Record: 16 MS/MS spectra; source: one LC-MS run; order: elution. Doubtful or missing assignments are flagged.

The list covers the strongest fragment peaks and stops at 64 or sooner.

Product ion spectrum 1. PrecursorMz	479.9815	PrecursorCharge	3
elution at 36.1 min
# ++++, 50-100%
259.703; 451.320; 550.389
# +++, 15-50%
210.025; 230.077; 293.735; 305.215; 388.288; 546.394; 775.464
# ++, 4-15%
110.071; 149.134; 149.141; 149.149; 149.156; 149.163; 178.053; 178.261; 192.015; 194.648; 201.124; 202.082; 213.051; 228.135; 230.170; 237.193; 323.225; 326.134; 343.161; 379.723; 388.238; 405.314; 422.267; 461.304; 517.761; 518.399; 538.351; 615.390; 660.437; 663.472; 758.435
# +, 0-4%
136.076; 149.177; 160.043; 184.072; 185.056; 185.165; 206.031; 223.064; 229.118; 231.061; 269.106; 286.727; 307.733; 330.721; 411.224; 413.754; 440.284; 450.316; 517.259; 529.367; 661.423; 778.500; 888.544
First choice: K(tmtpro)LNDLVK(tmtpro)
Confidence: likely, 65%
Close rivals: (tmtpro)-KLNDLVK(tmtpro) [long shot, 5%]; other [long shot, 30%]
The doubt is over which residue is modified.
What each peak is, taking the likeliest candidate:
201.124	int(DL-CO)
202.082	int(ND-CO)
228.135	int(LN)
229.118	int(DL)
230.077	int(ND)
305.215	cleaved tag
330.721	b3++
343.161	int(LND)
379.723	b4-NH3++
388.238	b4++
405.314	a1
451.320	y1
518.399	a2
529.367	b2-NH3
546.394	b2
550.389	y2
660.437	b3
663.472	y3
758.435	b4-NH3
775.464	b4
778.500	y4
888.544	b5

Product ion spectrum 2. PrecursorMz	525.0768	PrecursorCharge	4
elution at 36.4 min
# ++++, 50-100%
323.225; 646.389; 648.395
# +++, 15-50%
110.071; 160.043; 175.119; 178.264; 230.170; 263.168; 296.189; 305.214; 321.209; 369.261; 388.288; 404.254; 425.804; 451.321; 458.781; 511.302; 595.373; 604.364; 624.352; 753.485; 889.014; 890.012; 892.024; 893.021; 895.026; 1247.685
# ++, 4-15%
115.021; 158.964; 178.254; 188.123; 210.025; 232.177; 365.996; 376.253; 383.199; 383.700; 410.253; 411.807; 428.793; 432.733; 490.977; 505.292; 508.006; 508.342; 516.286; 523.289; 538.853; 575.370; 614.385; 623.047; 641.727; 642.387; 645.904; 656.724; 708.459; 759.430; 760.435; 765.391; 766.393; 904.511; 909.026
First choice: (tmtpro)-K(tmtpro)IPEVDK(tmtpro)AQ(deam)R
Confidence: very likely, 95%
Matched intensity: 19%; Species: Mus musculus
What each peak is:
175.119	y1
305.214	cleaved tag
369.261	b1++
404.254	y4++
425.804	b2++
511.302	y6++
538.853	b4++
624.352	y8++
641.727	b9+++
645.904	b6++
904.511	y5-H2O
1247.685	y8

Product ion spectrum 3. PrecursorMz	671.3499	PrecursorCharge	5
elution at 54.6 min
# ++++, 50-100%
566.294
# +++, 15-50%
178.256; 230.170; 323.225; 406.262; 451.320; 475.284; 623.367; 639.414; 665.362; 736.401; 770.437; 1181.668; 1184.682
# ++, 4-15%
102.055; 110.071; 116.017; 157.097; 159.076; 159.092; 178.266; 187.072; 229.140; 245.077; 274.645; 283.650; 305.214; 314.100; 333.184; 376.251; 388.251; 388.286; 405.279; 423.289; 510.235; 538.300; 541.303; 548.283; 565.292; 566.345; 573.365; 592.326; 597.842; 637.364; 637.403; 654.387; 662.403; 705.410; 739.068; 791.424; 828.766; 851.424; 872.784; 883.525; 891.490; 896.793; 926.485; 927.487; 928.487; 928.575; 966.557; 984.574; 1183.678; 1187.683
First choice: (tmtpro)-TC(cam)VADESAANC(cam)DK(tmtpro)SLHTLFGDK(tmtpro) picked at isotope +1
Confidence: very likely, 95%
Matched intensity: 48%; Species: Mus musculus
What each peak is:
102.055	E immonium
110.071	H immonium
159.076	int(SA)
187.072	int(AD)
245.077	int(DE)
305.214	cleaved tag
406.262	b1
451.320	y1
538.300	a2
548.283	b2-H2O
566.294	b2
566.345	y2
623.367	y3
637.364	a3
665.362	b3
736.401	b4
770.437	y4
791.424	y16+++
851.424	b5
872.784	y18+++
883.525	y5
966.557	y6-H2O
984.574	y6

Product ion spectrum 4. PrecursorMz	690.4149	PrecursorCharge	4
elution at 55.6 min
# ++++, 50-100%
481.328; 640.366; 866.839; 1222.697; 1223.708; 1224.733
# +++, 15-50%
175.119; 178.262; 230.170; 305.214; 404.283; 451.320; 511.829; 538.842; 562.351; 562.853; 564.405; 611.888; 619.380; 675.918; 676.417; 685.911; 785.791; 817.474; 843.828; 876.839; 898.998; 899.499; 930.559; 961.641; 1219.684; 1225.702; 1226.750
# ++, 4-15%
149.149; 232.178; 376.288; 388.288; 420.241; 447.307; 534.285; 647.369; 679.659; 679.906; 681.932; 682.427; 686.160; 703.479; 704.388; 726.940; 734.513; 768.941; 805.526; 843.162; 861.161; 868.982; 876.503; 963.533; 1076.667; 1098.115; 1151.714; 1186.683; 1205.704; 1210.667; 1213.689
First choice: (tmtpro)-VGK(tmtpro)ETVQTTEDQILK(tmtpro)R picked at isotope +1
Confidence: very likely, 90%
Matched intensity: 29%
What each peak is:
175.119	y1
305.214	cleaved tag
376.288	a1
404.283	b1
447.307	b3++
481.328	y5++
511.829	b4++
538.842	y6++
562.351	b5++
562.853	b5++ M+1
611.888	b6++
675.918	b7++
676.417	b7++ M+1
685.911	precursor-NH3++++
686.160	precursor-NH3++++ M+1
703.479	y3-NH3
898.998	b11++
899.499	b11++ M+1
961.641	y5
1076.667	y6

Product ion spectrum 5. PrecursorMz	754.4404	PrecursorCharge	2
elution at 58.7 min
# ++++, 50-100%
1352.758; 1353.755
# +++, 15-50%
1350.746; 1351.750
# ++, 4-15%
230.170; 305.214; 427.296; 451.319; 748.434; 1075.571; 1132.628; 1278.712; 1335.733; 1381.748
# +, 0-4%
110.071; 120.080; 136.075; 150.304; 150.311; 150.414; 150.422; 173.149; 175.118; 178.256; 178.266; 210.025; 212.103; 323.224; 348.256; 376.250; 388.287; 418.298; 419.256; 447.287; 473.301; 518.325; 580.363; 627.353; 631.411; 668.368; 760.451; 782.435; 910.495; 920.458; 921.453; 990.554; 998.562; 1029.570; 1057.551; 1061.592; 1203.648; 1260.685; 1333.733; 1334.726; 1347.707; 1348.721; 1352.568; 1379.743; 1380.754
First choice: (tmtpro)-AAALEQFK(tmtpro) and a sodium ion in place of a proton (+21.982 Da), position not fixed by the fragments
Confidence: toss-up, 40%
Close rivals: other [toss-up, 60%]
What each peak is:
120.080	F immonium
305.214	cleaved tag
348.256	a1
376.250	b1
447.287	b2
451.319	y1
518.325	b3
631.411	b4
782.435	b5
910.495	b6
990.554	y5
1029.570	a7
1057.551	b7
1061.592	y6
1132.628	y7

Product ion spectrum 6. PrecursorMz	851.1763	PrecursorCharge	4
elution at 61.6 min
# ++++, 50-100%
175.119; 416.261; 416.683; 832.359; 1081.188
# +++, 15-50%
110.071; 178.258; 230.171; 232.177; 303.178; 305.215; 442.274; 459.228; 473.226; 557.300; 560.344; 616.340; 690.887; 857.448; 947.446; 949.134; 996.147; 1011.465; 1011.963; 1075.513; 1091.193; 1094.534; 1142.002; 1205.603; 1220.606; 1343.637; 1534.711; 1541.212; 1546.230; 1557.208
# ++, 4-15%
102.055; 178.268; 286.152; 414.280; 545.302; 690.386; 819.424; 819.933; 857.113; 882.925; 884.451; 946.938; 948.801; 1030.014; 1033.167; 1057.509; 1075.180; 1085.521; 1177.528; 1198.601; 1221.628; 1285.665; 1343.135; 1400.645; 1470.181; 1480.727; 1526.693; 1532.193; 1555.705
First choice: (tmtpro)-HDC(cam)DLLREQ(deam)YEEEMEAK(tmtpro)AELQR
Confidence: toss-up, 55%
Close rivals: (tmtpro)-HDC(cam)DLLREQYEEEMEAK(tmtpro)AELQR picked at isotope +1 [long shot, 35%]
Deamidation and a 13C precursor both add about 1 Da.
Species: Mus musculus
What each peak is, taking the likeliest candidate:
102.055	E immonium
110.071	H immonium
175.119	y1
286.152	y2-NH3
303.178	y2
305.215	cleaved tag
414.280	a1
416.261	y3
416.683	b4++
442.274	b1
473.226	b5++
545.302	y4
557.300	b2
560.344	y7++
616.340	y5
690.386	y9++
690.887	y9++ M+1
819.424	y11++
819.933	y11++ M+1
832.359	b4
857.448	y18+++
882.925	b11++
947.446	b12++
949.134	y20+++
996.147	b19+++
1011.963	b13++
1030.014	y14++
1085.521	y15-H2O++
1094.534	y15++
1142.002	b15++
1177.528	b16++
1220.606	y17-NH3++
1285.665	y18++
1480.727	y21++

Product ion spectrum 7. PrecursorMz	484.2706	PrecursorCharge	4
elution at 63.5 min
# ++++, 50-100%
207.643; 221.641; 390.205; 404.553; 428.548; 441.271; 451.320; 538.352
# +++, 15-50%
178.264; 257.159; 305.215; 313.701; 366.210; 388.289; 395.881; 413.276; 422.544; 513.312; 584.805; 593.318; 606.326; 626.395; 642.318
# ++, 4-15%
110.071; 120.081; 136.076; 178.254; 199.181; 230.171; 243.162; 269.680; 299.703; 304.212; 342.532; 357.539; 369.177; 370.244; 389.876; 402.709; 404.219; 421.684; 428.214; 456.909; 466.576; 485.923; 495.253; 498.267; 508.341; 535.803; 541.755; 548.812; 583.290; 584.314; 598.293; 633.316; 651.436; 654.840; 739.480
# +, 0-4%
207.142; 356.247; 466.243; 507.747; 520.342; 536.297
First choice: (tmtpro)-HALIIYDDLSK(tmtpro) + a calcium ion in place of two protons (+37.947 Da) (site open)
Confidence: very likely, 90%
What each peak is:
110.071	H immonium
136.076	Y immonium
221.641	b1++
257.159	b2++
269.680	y2++
305.215	cleaved tag
313.701	b3++
370.244	b4++
402.709	y4++
451.320	y1
513.312	b2
520.342	y2-H2O
538.352	y2
541.755	y6++
598.293	y7++
626.395	b3
633.316	b8-H2O++
642.318	b8++
651.436	y3
654.840	y8++
739.480	b4

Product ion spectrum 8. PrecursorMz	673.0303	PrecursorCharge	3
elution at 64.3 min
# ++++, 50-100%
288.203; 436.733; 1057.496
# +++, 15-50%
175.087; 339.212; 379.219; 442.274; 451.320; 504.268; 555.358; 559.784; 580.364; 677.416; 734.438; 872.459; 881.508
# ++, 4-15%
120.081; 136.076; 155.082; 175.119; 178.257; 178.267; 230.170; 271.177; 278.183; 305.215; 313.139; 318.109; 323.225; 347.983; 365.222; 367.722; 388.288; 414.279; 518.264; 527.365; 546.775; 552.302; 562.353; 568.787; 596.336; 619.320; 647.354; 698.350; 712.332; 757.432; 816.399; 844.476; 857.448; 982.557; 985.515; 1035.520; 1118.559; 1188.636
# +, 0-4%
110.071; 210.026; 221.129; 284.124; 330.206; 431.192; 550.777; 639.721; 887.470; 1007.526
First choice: (tmtpro)-HLW(ox)DYTFGPEK(tmtpro)
Confidence: very likely, 90%
Matched intensity: 59%
What each peak is:
110.071	H immonium
120.081	F immonium
136.076	Y immonium
155.082	int(GP)
278.183	b2++
284.124	int(GPE)
305.215	cleaved tag
318.109	int(W(ox)D)
330.206	y3-H2O++
339.212	y3++
367.722	y4++
379.219	b3++
414.279	a1
431.192	int(LW(ox)D)
436.733	b4++
442.274	b1
451.320	y1
518.264	b5++
527.365	a2
555.358	b2
559.784	b6-H2O++
562.353	y2-H2O
568.787	b6++
580.364	y2
677.416	y3
734.438	y4
757.432	b3
872.459	b4
881.508	y5
982.557	y6
1007.526	a5
1035.520	b5
1118.559	b6-H2O

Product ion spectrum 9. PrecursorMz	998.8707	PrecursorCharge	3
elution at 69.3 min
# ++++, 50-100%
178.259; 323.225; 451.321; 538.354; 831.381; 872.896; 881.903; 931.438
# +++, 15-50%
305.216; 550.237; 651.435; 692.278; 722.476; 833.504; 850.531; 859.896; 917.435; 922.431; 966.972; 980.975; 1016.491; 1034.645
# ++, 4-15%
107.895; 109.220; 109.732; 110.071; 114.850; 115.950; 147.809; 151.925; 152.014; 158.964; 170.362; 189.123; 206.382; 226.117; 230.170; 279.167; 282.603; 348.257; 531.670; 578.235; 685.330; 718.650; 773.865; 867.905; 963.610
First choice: (tmtpro)-QQN(-nh3)SHGGFSSTQDTVVALQALSK(tmtpro)
Confidence: long shot, 25%
Close rivals: (tmtpro)-Q(-nh3)QNSHGGFSSTQDTVVALQALSK(tmtpro) [long shot, 15%]; (tmtpro)-QQ(-nh3)NSHGGFSSTQDTVVALQALSK(tmtpro) [long shot, 15%]; (tmtpro)-QQNSHGGFSSTQ(-nh3)DTVVALQALSK(tmtpro) [long shot, 10%]; other [long shot, 35%]
The doubt is over which residue is modified.
What each peak is, taking the likeliest candidate:
110.071	H immonium
305.216	cleaved tag
451.321	y1
538.354	y2
651.435	y3
722.476	y4
773.865	b12++
831.381	b13++
833.504	y5-NH3
850.531	y5
872.896	b14-H2O++
881.903	b14++
922.431	b6-NH3
931.438	b15++
963.610	y6
980.975	b16++
1016.491	b17++
1034.645	y7

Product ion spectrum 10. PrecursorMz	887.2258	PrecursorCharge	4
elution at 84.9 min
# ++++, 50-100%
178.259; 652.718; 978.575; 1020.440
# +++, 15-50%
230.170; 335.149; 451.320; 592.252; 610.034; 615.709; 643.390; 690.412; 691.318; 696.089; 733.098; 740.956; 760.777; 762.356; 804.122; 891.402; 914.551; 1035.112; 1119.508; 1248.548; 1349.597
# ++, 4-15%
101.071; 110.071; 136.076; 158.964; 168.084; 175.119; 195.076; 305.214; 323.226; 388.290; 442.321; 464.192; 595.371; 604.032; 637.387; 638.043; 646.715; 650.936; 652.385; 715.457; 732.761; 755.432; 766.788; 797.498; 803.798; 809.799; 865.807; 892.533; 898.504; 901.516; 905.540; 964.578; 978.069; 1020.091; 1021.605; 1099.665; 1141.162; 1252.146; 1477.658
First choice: (tmtpro)-K(tmtpro)K(tmtpro)MESD(-h2o)LTQLQTEVEEAVQEC(cam)R
Confidence: toss-up, 40%
Close rivals: (tmtpro)-K(tmtpro)K(tmtpro)MESDLT(-h2o)QLQTEVEEAVQEC(cam)R [long shot, 25%]; (tmtpro)-K(tmtpro)K(tmtpro)MES(-h2o)DLTQLQTEVEEAVQEC(cam)R [long shot, 20%]; other [long shot, 15%]
The doubt is over which residue is modified.
Species: Mus musculus
What each peak is, taking the likeliest candidate:
101.071	Q immonium
175.119	y1
305.214	cleaved tag
335.149	y2
464.192	y3
592.252	y4
610.034	b8+++
650.936	b3++
652.718	b9+++
690.412	b10+++
691.318	y5
715.457	b4++
733.098	b11+++
762.356	y6
766.788	b12+++
809.799	b13+++
891.402	y7
905.540	b8-H2O++
914.551	b8++
978.575	b9++
1020.440	y8
1035.112	b10++
1119.508	y9
1141.162	b12-NH3++
1248.548	y10
1349.597	y11
1477.658	y12

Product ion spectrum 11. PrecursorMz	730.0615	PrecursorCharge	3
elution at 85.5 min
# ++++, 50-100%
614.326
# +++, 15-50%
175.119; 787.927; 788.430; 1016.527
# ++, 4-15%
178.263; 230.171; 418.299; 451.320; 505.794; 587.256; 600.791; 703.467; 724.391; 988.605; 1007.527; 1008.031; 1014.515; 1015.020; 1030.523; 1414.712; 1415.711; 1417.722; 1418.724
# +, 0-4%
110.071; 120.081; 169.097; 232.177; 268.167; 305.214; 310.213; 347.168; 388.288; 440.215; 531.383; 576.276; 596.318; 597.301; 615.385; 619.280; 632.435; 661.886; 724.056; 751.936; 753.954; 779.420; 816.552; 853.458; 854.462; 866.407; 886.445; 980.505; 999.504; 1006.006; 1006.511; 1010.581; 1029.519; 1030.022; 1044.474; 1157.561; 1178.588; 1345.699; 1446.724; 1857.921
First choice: (tmtpro)-LITAIGDVVNHDPAVGDR plus a sodium ion in place of a proton (+21.982 Da), site not determined
Confidence: very likely, 90%
Species: Mus musculus
What each peak is:
110.071	H immonium
169.097	int(PA)
175.119	y1
268.167	int(PAV)
305.214	cleaved tag
347.168	y3
418.299	b1
440.215	int(PAVGD)
531.383	b2
596.318	y6-H2O
597.301	y6-NH3
614.326	y6
632.435	b3
703.467	b4
724.056	precursor-H2O+++
724.391	precursor-NH3+++
779.420	b12-NH3++
787.927	b12++
788.430	b12++ M+1
816.552	b5
866.407	y8
1007.527	b17++
1008.031	b17++ M+1
1010.581	b7
1178.588	y11

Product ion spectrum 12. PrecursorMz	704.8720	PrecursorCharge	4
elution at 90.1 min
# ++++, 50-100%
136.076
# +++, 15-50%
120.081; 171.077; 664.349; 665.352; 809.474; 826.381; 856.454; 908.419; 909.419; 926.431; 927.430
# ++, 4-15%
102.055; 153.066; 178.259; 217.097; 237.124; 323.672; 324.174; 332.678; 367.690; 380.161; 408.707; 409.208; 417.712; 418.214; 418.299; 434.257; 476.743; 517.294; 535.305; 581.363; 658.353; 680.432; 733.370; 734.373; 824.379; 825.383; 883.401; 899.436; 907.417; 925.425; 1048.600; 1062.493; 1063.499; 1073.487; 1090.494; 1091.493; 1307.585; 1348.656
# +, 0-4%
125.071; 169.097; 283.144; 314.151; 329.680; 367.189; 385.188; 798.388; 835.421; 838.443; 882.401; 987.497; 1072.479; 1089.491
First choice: (tmtpro)-LYVEPAAP(ox)FSAPTYMPTPEAVSR picked at isotope +2
Confidence: toss-up, 40%
Close rivals: (tmtpro)-LYVEPAAPFSAPTYM(ox)PTPEAVSR picked at isotope +2 [long shot, 10%]; other [toss-up, 50%]
The doubt is over which residue is modified.
What each peak is, taking the likeliest candidate:
102.055	E immonium
120.081	F immonium
136.076	Y immonium
329.680	y6++
418.299	b1
581.363	b2
658.353	y6
680.432	b3
809.474	b4
838.443	y8-H2O
856.454	y8
987.497	y9
1048.600	b7
1348.656	y12

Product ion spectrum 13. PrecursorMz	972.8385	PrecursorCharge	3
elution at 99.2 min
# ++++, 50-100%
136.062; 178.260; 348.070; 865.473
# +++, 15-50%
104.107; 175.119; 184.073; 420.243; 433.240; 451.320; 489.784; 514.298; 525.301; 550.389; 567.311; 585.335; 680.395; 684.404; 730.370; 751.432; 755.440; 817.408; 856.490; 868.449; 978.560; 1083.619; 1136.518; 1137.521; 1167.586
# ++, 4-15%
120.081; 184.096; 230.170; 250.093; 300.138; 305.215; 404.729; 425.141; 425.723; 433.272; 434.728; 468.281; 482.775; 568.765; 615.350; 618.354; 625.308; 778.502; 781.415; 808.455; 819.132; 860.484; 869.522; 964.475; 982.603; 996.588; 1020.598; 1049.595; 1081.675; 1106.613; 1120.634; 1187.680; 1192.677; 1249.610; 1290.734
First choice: (tmtpro)-YFDSFGDLSSASAIMGNAK(succ)VK(tmtpro)
Confidence: very likely, 90%
Matched intensity: 18%
What each peak is:
120.081	F immonium
305.215	cleaved tag
451.320	y1
468.281	b1
550.389	y2
615.350	b2
730.370	b3
778.502	y3
817.408	b4
964.475	b5
1020.598	y6
1136.518	b7
1137.521	b7 M+1
1249.610	b8

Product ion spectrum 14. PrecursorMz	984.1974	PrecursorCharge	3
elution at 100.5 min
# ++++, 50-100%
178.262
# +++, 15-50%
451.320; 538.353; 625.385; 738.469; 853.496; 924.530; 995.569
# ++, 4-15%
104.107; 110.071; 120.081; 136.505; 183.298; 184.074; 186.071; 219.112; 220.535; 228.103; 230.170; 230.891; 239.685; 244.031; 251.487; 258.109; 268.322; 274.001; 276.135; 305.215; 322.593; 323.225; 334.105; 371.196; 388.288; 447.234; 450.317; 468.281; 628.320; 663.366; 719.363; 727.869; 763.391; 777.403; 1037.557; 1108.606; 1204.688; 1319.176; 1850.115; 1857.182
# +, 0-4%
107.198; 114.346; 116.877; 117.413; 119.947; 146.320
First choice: VFQDK(tmtpro)DAM(ox)LNAAFALAADISSK(tmtpro)
Confidence: near certain, 99%
Matched intensity: 49%; Species: Mus musculus
What each peak is:
120.081	F immonium
219.112	int(AF)
258.109	int(AAD)
276.135	int(FQ)
305.215	cleaved tag
334.105	int(DAM(ox))
451.320	y1
538.353	y2
625.385	y3
628.320	b8++
663.366	int(DK(tmtpro)D)
738.469	y4
777.403	b11++
853.496	y5
924.530	y6
995.569	y7
1037.557	b6
1108.606	b7

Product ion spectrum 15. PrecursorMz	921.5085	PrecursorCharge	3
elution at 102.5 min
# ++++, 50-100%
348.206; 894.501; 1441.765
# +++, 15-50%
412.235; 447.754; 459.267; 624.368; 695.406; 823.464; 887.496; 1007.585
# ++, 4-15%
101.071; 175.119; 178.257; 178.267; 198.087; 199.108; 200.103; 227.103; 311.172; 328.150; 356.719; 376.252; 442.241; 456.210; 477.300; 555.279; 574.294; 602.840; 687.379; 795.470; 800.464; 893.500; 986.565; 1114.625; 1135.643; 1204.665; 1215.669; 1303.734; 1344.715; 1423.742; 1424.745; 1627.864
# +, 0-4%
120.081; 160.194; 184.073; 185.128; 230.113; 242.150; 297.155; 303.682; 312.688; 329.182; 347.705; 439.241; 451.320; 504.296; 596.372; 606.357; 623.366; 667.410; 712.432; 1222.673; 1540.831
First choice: (tmtpro)-ATFAQALQSVPETQVSILDNGLR
Confidence: near certain, 99%
Matched intensity: 73%; Species: Mus musculus; Specificity: one end was not made by the enzyme
What each peak is:
101.071	Q immonium
120.081	F immonium
175.119	y1
185.128	int(AL)
199.108	int(PE-CO)
200.103	int(AQ)
227.103	int(PE)
230.113	int(TQ)
242.150	int(LQ)
311.172	int(LQS-H2O)
328.150	int(PET)
329.182	int(LQS)
376.252	b1
442.241	y4-NH3
456.210	int(PETQ)
459.267	y4
477.300	b2
555.279	int(PETQV)
574.294	y5
596.372	a3
606.357	b3-H2O
624.368	b3
667.410	a4
687.379	y6
695.406	b4
795.470	a5
800.464	y7
823.464	b5
887.496	y8
894.501	b6
986.565	y9
1007.585	b7
1114.625	y10
1135.643	b8
1204.665	b9-H2O
1215.669	y11
1222.673	b9
1303.734	b10-H2O
1344.715	y12
1424.745	y13-NH3
1441.765	y13
1540.831	y14
1627.864	y15

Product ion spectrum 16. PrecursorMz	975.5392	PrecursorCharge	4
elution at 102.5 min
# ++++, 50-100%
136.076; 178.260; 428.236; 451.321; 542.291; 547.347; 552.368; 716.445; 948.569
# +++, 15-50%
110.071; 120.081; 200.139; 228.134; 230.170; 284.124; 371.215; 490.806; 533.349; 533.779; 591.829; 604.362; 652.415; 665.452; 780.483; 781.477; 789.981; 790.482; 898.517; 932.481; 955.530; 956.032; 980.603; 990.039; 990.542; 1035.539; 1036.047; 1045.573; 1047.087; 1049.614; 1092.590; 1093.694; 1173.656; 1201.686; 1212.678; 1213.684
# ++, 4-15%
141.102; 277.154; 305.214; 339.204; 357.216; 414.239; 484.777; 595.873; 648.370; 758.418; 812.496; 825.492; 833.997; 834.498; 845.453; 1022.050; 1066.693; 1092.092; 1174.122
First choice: (tmtpro)-K(tmtpro)ENIPLQFSEDC(cam)LYLNIYTPADLTK(tmtpro) picked at isotope +1
Confidence: very likely, 95%
Matched intensity: 58%; Species: Mus musculus
What each peak is:
120.081	F immonium
136.076	Y immonium
200.139	int(NI-CO)
228.134	int(NI)
277.154	int(LY)
284.124	int(PAD)
305.214	cleaved tag
339.204	int(PLQ)
451.321	y1
490.806	b3++
547.347	b4++
552.368	y2
595.873	b5++
652.415	b6++
665.452	y3
716.445	b7++
780.483	y4
789.981	b8++
790.482	b8++ M+1
834.498	y5-NH3
948.569	y6
955.530	b11++
956.032	b11++ M+1
980.603	b3
1035.539	b12++
1036.047	b12++ M+1
1049.614	y7
1092.092	b13++
1092.590	b13++ M+1
1093.694	b4
1212.678	y8
1213.684	y8 M+1

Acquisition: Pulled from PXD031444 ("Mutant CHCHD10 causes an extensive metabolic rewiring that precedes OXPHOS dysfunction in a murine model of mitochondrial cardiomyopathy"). Species of origin: Mus musculus. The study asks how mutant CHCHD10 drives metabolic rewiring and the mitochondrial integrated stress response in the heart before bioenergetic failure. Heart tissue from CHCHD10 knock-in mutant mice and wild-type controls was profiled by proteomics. Experimental condition: material: heart. The digesting enzyme was trypsin. Spectra from Orbitrap Fusion Lumos, fragmentation method HCD.